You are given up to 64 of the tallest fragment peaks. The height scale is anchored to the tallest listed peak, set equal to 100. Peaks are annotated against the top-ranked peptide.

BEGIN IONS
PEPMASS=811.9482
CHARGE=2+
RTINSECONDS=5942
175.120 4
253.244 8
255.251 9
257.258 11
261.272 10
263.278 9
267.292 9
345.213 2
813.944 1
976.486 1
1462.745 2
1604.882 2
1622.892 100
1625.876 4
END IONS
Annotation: y1 = 175.120, b7-H2O = 976.486, prec = 1622.892
Sequence: [+304.2071]-ESEVASSLVLER
Estimated probability: 0.60
Close rivals: something else [0.40]
Neutral mass: 1621.882 Da

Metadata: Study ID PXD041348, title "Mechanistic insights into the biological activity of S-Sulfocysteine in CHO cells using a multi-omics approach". The analysed material came from Cricetulus griseus. Experimental condition: run type: fraction series; strain: CHO-K1 GS; material: cells; extract: tryptic peptides, high pH reversed-phase fraction; fraction: fraction 1. The digestion used trypsin. Acquired on timsTOF Pro.